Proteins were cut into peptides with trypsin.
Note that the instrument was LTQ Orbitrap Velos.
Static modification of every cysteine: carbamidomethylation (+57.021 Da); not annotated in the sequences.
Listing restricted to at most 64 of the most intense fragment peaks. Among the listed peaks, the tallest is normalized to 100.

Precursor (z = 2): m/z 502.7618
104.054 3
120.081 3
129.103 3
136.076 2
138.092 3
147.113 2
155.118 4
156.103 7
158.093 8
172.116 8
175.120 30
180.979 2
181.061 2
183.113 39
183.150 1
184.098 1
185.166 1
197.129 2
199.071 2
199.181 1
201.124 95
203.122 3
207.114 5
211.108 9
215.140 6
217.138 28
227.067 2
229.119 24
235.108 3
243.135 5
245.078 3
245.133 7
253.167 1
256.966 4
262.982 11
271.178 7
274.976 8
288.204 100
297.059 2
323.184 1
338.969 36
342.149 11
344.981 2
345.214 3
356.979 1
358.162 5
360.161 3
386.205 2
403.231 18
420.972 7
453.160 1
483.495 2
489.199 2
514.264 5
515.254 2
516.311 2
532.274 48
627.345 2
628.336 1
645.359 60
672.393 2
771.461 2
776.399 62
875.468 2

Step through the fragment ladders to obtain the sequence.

Given a precursor m/z of 502.7618 and a charge of 2+, the neutral mass equals 1003.509 Da.

y ions in order from the C-terminus, measured from water plus a proton (19.018):
y1 175.120: +156.102 = R
y2 288.204: +113.084 = L/I
y3 403.231: +115.027 = D
y4 532.274: +129.043 = E
y5 645.359: +113.085 = L/I
y6 776.399: +131.040 = M
y7 875.468: +99.069 = V
Delta mass, final y ion to intact peptide (MH+): 129.05 = E

b ladder as read from the N-terminus, with a proton (1.007) as the base:
b2 229.119: +228.112 = maybe D + L/I, or E + V, or M + P; order not shown
b3 360.161: +131.042 = M

EVMLEDLR, calculated mass 1003.501 Da, is the peptide that was matched. Note that the steps do not separate L from I.

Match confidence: almost certain, 99%
Peak assignments: 175.12 -> y1, 288.20 -> y2, 403.23 -> y3, 532.27 -> y4, 645.36 -> y5, 323.18 -> y5^2, 776.40 -> y6, 875.47 -> y7, 229.12 -> b2, 360.16 -> b3, 158.09 -> y1-NH3, 271.18 -> y2-NH3, 386.21 -> y3-NH3, 514.26 -> y4-H2O, 627.35 -> y5-H2O, 628.34 -> y5-NH3, 211.11 -> b2-H2O, 342.15 -> b3-H2O, 201.12 -> a2, 215.14 -> LE-CO internal, 217.14 -> ML-CO internal, 227.07 -> ED-H2O internal, 243.14 -> LE internal, 245.08 -> ED internal, 245.13 -> ML internal, 358.16 -> LED internal, 104.05 -> imm(M)